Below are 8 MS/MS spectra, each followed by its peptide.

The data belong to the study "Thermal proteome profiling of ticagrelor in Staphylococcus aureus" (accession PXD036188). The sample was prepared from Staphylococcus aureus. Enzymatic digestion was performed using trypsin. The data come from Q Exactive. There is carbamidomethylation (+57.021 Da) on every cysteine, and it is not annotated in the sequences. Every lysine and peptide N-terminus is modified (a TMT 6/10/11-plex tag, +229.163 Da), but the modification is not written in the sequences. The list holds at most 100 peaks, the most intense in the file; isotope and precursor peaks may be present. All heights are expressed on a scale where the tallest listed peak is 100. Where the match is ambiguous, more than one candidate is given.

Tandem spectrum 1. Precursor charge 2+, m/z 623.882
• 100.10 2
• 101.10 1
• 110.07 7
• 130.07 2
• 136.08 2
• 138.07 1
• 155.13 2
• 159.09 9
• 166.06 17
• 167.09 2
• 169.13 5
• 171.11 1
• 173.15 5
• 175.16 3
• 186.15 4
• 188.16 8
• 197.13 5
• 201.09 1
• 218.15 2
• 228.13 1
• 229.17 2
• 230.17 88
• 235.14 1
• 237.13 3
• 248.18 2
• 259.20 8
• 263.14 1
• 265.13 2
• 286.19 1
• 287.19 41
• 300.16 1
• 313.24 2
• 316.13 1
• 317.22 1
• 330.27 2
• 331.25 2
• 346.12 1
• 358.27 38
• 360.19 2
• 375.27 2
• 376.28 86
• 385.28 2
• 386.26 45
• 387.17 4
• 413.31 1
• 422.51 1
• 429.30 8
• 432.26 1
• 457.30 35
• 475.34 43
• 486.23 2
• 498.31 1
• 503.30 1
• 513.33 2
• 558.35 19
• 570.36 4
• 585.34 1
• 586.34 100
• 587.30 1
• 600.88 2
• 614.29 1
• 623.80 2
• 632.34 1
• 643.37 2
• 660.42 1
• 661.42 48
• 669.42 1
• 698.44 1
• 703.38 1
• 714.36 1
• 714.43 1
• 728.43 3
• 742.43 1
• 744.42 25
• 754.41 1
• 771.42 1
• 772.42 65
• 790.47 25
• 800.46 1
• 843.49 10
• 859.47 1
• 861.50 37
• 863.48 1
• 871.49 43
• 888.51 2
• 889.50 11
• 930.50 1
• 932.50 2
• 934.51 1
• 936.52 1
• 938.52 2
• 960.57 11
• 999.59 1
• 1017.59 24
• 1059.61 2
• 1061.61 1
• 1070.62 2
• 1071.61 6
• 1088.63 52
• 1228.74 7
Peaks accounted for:
- 159.09: immonium W
- 171.11: internal VA
- 201.09: internal AE
- 230.17: intact tag
- 259.20: a1
- 287.19: b1
- 300.16: internal VAE
- 316.13: internal EW
- 358.27: a2
- 376.28: y1
- 386.26: b2
- 387.17: internal AEW
- 429.30: a3
- 457.30: b3
- 475.34: y2
- 486.23: internal VAEW
- 558.35: a4
- 586.34: b4
- 661.42: y3
- 744.42: a5
- 754.41: b5-18
- 772.42: b5
- 790.47: y4
- 843.49: y5-18
- 861.50: y5
- 871.49: b6
- 960.57: y6
Proposed peptide: GVAEWVK [99%]
PTMs: only the fixed ones
Formula: C53[13C]8H97N11[15N]2O14
Protein's organism: Staphylococcus aureus

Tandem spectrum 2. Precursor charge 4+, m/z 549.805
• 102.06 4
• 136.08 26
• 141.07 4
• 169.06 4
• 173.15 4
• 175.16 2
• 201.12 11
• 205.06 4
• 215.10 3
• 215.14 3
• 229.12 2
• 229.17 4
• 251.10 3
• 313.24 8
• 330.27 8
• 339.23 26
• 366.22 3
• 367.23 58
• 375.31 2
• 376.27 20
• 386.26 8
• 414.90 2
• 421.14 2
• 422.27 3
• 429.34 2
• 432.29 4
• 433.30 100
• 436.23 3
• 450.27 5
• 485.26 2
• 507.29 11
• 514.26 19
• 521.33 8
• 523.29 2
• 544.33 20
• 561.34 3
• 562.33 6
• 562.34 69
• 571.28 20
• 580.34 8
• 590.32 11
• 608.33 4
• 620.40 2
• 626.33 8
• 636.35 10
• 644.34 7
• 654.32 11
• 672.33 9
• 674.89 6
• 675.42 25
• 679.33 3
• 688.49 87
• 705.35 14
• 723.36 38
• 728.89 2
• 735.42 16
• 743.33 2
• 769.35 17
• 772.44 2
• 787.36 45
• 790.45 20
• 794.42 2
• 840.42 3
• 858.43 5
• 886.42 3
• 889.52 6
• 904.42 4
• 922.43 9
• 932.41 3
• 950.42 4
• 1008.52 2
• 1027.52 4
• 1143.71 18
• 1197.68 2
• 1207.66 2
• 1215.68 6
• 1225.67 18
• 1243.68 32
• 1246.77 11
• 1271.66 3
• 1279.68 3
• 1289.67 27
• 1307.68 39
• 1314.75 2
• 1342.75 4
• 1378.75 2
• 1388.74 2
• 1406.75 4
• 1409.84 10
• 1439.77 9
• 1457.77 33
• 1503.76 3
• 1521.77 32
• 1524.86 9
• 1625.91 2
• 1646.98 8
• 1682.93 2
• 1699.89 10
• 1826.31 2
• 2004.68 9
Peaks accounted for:
- 102.06: immonium E
- 136.08: immonium Y
- 201.12: internal DI-28
- 205.06: internal M(ox)G
- 215.10: internal VD
- 229.12: internal DI
- 339.23: a1
- 367.23: b1
- 376.27: y1
- 421.14: internal M(ox)GTD
- 433.30: y2
- 450.27: b2-64
- 507.29: b3-64
- 514.26: b2
- 521.33: internal YK
- 544.33: y3-18
- 562.34: y3
- 571.28: b3
- 608.33: b4-64
- 620.40: internal YKV
- 636.35: internal DYK
- 644.34: a4
- 654.32: b4-18
- 672.33: b4
- 675.42: y4
- 723.36: b5-64
- 735.42: internal DYKV
- 769.35: b5-18
- 772.44: y5-18
- 787.36: b5
- 790.45: y5
- 886.42: b6-64
- 889.52: y6
- 922.43: a6
- 932.41: b6-18
- 950.42: b6
- 1243.68: b7-64
- 1246.77: y7
- 1279.68: a7
- 1289.67: b7-18
- 1307.68: b7
- 1342.75: b8-64
- 1378.75: a8
- 1388.74: b8-18
- 1406.75: b8
- 1409.84: y8
- 1457.77: b9-64
- 1503.76: b9-18
- 1521.77: b9
- 1524.86: y9
- 1625.91: y10
- 1682.93: y11
- 1699.89: b11-64
Proposed peptide: HM(ox)GTDYKVDIEGK [99%]
PTMs: oxidation on M2
Formula: C88[13C]12H161N20[15N]3O29S
Protein's organism: Staphylococcus aureus

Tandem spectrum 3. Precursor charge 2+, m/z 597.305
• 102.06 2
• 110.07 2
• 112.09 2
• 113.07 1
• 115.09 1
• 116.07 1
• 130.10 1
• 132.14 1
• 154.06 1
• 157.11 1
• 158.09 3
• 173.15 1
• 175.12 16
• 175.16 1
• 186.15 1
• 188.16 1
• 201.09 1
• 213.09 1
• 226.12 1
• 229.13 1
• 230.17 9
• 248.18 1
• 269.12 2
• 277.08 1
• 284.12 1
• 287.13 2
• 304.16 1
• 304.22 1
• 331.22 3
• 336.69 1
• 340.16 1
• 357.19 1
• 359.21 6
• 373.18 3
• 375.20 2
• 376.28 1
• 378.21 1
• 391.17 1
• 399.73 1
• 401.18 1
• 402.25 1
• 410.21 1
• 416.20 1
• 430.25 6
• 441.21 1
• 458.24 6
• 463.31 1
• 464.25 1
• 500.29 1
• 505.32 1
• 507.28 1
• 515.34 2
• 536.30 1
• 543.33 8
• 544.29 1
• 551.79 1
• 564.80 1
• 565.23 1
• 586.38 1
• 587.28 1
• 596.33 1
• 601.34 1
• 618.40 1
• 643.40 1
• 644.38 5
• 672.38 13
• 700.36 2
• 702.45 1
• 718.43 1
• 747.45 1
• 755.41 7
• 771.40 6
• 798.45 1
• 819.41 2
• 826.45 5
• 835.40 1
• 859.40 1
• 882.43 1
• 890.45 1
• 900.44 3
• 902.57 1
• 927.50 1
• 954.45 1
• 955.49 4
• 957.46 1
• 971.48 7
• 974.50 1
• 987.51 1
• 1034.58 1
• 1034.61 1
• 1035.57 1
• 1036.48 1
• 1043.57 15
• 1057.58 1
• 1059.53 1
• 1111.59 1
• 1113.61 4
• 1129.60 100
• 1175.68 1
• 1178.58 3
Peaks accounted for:
- 102.06: immonium E
- 112.09: immonium R-17
- 157.11: y1-18
- 158.09: y1-17
- 175.12: y1
- 230.17: intact tag
- 287.13: y2-17
- 304.16: y2
- 331.22: a1
- 357.19: y3-18
- 359.21: b1
- 375.20: y3
- 402.25: a2
- 430.25: b2
- 458.24: y4-64
- 515.34: a3
- 543.33: b3
- 587.28: y5-64
- 644.38: a4
- 672.38: b4
- 700.36: y6-64
- 755.41: b5-64
- 771.40: y7-64
- 819.41: b5
- 826.45: b6-64
- 835.40: y7
- 890.45: b6
- 955.49: b7-64
Proposed peptide: EALEM(ox)AER [99%]
PTMs: oxidation on M5
Formula: C46[13C]4H85N12[15N]O18S
Protein's organism: Staphylococcus aureus

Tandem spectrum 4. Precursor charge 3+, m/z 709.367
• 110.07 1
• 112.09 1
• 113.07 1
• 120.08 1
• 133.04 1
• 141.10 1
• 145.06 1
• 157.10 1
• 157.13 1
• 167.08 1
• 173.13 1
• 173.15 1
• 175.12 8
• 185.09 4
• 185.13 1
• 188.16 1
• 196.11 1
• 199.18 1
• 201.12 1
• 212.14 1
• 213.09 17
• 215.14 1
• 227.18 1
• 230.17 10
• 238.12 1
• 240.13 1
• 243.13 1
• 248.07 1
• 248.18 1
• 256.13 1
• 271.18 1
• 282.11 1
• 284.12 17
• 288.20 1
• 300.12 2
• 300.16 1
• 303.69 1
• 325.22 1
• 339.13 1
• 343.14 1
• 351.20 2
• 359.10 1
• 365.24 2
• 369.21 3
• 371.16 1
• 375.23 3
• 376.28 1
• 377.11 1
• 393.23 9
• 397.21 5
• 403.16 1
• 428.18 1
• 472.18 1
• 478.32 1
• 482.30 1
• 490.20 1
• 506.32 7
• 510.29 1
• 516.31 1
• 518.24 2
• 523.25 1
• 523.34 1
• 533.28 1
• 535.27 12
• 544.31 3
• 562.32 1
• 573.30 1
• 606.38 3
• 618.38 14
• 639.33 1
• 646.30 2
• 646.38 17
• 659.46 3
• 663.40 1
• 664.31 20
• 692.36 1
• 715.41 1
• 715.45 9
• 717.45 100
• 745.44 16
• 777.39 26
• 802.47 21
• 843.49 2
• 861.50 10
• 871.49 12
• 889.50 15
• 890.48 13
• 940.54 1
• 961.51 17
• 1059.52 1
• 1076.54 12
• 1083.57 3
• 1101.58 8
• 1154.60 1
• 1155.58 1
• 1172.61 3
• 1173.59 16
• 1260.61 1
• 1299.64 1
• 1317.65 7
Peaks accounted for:
- 112.09: immonium R-17
- 133.04: immonium C(cam)
- 175.12: y1
- 230.17: intact tag
- 271.18: y2-17
- 282.11: internal SPD-18
- 284.12: internal PDA
- 288.20: y2
- 300.12: internal SPD
- 300.16: internal DAL
- 359.10: internal ECS-18
- 365.24: a1
- 371.16: internal SPDA
- 375.23: y3
- 377.11: internal ECS
- 393.23: b1
- 397.21: internal PDAL
- 403.16: internal IEC
- 478.32: a2
- 490.20: internal IECS
- 506.32: b2
- 510.29: internal PDALI
- 518.24: y4-17
- 535.27: y4
- 639.33: internal PDALIE
- 646.30: y5-18
- 646.38: b4-64
- 664.31: y5
- 692.36: b4-18
- 745.44: b5-64
- 777.39: y6
- 802.47: b6-64
- 889.50: b7-64
- 890.48: y7
- 961.51: y8
- 1059.52: y9-17
- 1076.54: y9
- 1101.58: b9-64
- 1155.58: y10-18
- 1172.61: b10-64
- 1173.59: y10
- 1299.64: y12-18
- 1317.65: y12
Proposed peptide: YLM(ox)GVGSPDALIECSIR [99%]
PTMs: oxidation on M3
Formula: C89[13C]4H153N22[15N]O29S2
Protein's organism: Staphylococcus aureus

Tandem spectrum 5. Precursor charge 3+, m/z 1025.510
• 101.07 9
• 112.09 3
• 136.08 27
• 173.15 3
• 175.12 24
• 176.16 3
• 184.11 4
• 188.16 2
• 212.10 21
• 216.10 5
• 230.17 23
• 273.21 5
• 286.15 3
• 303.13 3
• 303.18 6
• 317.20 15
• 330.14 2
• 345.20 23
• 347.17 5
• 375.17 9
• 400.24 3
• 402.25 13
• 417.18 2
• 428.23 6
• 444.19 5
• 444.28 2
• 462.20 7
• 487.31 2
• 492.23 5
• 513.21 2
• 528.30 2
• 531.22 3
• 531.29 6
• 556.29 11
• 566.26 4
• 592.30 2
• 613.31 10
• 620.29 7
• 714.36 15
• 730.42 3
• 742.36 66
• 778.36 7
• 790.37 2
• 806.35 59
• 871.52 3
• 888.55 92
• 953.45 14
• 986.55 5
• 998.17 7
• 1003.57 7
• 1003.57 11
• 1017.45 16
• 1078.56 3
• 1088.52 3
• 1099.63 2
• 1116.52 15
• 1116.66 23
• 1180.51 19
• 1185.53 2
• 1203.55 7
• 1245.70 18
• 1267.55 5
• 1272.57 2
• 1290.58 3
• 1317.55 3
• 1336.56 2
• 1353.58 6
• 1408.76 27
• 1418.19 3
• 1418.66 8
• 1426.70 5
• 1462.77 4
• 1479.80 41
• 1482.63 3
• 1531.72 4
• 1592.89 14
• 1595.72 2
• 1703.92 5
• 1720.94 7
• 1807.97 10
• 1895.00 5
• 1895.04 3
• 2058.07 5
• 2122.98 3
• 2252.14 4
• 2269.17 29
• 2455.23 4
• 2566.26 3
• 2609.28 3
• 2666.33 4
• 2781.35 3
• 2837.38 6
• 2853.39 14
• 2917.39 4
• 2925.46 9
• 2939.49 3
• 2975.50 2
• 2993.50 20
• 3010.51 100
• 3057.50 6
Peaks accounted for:
- 101.07: immonium Q
- 112.09: immonium R-17
- 136.08: immonium Y
- 175.12: y1
- 184.11: internal PN-28
- 212.10: internal PN
- 216.10: internal SQ
- 230.17: intact tag
- 286.15: y2-17
- 303.13: internal SSQ
- 303.18: y2
- 317.20: a1
- 345.20: b1
- 375.17: internal PNY
- 402.25: y3
- 428.23: b2-64
- 462.20: internal PNYS
- 487.31: internal KE
- 492.23: b2
- 531.29: y4
- 556.29: b3-64
- 592.30: a3
- 613.31: b4-64
- 620.29: b3
- 742.36: b5-64
- 778.36: a5
- 806.35: b5
- 871.52: y5-17
- 888.55: y5
- 953.45: b7-64
- 986.55: y6-17
- 1003.57: y6
- 1017.45: b7
- 1099.63: y7-17
- 1116.52: b8-64
- 1116.66: y7
- 1180.51: b8
- 1203.55: b9-64
- 1245.70: y8
- 1267.55: b9
- 1290.58: b10-64
- 1336.56: b10-18
- 1408.76: y9
- 1462.77: y10-17
- 1479.80: y10
- 1482.63: b11
- 1531.72: b12-64
- 1592.89: y11
- 1595.72: b12
- 1703.92: y12-17
- 1720.94: y12
- 1807.97: y13
- 1895.00: y14
- 2058.07: y15
- 2122.98: b17-64
- 2252.14: y17-17
- 2269.17: y17
- 2455.23: y19
- 2566.26: y20-17
- 2609.28: b19-64
- 2666.33: y21-64
Proposed peptide: DM(ox)QGEPNYSSQIAYEIDKEVQR [99%]
PTMs: oxidation on M2
Formula: C126[13C]8H210N32[15N]2O46S

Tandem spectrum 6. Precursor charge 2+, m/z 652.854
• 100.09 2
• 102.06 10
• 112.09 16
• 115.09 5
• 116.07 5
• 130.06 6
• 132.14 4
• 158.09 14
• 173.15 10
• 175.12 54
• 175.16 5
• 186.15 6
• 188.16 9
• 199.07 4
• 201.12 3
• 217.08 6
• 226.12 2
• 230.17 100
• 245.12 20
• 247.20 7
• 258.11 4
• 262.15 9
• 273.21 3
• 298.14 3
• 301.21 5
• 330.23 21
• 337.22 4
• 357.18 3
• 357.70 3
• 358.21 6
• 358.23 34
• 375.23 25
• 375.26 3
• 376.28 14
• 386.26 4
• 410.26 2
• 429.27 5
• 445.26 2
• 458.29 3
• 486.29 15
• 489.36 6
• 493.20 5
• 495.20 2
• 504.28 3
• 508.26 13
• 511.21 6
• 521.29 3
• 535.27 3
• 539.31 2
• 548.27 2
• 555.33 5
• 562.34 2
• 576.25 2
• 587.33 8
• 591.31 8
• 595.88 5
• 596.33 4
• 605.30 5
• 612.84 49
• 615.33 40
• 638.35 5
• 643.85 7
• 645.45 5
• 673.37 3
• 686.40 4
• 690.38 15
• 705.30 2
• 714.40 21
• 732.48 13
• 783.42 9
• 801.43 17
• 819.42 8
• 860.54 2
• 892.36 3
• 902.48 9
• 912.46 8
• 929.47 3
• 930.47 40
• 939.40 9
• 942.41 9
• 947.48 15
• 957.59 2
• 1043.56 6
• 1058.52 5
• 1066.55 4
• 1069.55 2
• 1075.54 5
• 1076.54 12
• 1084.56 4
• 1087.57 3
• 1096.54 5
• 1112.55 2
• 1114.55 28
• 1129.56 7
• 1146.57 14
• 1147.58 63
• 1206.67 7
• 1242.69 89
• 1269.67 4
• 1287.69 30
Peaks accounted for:
- 102.06: immonium E
- 112.09: immonium R-17
- 158.09: y1-17
- 175.12: y1
- 230.17: intact tag
- 245.12: y2-17
- 262.15: y2
- 330.23: a1
- 357.18: internal QEV
- 358.21: y3-17
- 358.23: b1
- 375.23: y3
- 458.29: a2
- 486.29: b2
- 504.28: y4
- 587.33: a3
- 591.31: y5
- 615.33: b3
- 643.85: precursor-18^2
- 686.40: a4
- 690.38: y6
- 714.40: b4
- 783.42: b5-18
- 801.43: b5
- 819.42: y7
- 902.48: a6
- 912.46: b6-18
- 929.47: y8-18
- 930.47: b6
- 947.48: y8
- 1043.56: b7
Proposed peptide: QQEVSEISR [99%]
PTMs: only the fixed ones
Formula: C51[13C]4H94N15[15N]O20

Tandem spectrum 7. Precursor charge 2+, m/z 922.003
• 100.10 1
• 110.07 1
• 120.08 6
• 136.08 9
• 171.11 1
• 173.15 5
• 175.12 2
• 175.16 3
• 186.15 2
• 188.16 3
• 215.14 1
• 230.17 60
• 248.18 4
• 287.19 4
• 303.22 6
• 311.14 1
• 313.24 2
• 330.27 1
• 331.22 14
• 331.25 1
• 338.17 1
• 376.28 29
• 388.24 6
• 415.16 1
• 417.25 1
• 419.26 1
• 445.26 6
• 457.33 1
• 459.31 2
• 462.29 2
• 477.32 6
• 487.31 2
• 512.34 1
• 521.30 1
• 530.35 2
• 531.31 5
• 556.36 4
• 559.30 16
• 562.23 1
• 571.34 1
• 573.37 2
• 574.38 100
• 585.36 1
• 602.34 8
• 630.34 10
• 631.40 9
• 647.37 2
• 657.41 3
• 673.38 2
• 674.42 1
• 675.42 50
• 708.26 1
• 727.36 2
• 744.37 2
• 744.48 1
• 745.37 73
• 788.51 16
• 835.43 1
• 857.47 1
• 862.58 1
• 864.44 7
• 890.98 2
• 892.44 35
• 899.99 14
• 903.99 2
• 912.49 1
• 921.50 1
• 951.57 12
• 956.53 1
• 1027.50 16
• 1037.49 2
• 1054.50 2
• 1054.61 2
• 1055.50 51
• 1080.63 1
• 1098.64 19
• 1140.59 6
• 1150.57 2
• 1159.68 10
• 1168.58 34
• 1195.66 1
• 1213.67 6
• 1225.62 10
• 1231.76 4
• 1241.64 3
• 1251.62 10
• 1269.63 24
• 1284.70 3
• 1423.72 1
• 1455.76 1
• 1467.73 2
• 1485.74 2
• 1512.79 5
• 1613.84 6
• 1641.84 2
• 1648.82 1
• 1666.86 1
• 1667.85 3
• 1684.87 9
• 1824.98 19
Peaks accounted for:
- 120.08: immonium F
- 136.08: immonium Y
- 215.14: internal IT
- 230.17: intact tag
- 303.22: a1
- 311.14: internal FY
- 331.22: b1
- 376.28: y1
- 388.24: b2
- 445.26: b3
- 459.31: y2-18
- 477.32: y2
- 531.31: a4
- 556.36: y3-18
- 559.30: b4
- 574.38: y3
- 602.34: a5
- 630.34: b5
- 657.41: y4-18
- 675.42: y4
- 727.36: b6-18
- 745.37: b6
- 788.51: y5
- 864.44: a7
- 892.44: b7
- 951.57: y6
- 1027.50: a8
- 1037.49: b8-18
- 1055.50: b8
- 1080.63: y7-18
- 1098.64: y7
- 1140.59: a9
- 1150.57: b9-18
- 1168.58: b9
- 1195.66: y8-18
- 1213.67: y8
- 1241.64: a10
- 1251.62: b10-18
- 1269.63: b10
- 1284.70: y9
- 1455.76: y11
- 1467.73: b12
- 1512.79: y12
Proposed peptide: TGGNADFYITPTK [99%]
PTMs: only the fixed ones
Formula: C78[13C]8H133N17[15N]2O25

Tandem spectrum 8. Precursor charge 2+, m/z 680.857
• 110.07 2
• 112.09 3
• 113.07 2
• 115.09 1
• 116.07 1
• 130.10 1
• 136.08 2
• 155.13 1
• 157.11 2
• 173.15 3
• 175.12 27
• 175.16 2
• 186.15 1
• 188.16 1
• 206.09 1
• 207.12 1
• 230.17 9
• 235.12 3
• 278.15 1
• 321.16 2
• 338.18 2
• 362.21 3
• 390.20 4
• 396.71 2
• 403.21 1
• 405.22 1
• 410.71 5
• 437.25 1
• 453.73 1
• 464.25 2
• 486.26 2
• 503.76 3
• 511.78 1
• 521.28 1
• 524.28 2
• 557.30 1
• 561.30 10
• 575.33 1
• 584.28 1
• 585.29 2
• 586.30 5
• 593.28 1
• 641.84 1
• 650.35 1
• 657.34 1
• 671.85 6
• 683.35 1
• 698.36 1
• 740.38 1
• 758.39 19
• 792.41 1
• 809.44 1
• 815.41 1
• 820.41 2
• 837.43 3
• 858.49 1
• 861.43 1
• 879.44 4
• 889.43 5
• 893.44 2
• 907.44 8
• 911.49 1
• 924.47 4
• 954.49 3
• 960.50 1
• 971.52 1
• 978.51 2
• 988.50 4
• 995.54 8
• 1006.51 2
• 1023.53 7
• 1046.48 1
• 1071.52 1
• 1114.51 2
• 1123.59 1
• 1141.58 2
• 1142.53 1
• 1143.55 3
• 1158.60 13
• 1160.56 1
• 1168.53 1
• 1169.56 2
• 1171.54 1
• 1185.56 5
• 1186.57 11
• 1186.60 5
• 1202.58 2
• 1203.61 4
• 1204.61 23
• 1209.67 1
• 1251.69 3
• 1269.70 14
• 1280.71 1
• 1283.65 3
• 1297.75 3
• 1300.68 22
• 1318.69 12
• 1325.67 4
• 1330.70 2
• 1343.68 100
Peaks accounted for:
- 110.07: immonium H
- 112.09: immonium R-17
- 136.08: immonium Y
- 157.11: y1-18
- 175.12: y1
- 230.17: intact tag
- 321.16: y2-17
- 338.18: y2
- 362.21: a1
- 390.20: b1
- 410.71: b5-17^2
- 437.25: y3
- 453.73: b6-18^2
- 486.26: y8^2
- 503.76: b7-17^2
- 524.28: y4
- 575.33: a3
- 584.28: internal PHSVY
- 585.29: b8-17^2
- 586.30: b3-17
- 671.85: precursor-18^2
- 683.35: b4-17
- 740.38: y6-18
- 758.39: y6
- 809.44: a5
- 820.41: b5-17
- 837.43: b5
- 907.44: b6-17
- 924.47: b6
- 954.49: y8-17
- 971.52: y8
- 995.54: a7
- 1006.51: b7-17
- 1023.53: b7
- 1158.60: a8
- 1186.60: b8
Proposed peptide: CGRPHSVYR [99%]
PTMs: only the fixed ones
Formula: C55[13C]4H94N19[15N]O15S
Protein's organism: Staphylococcus aureus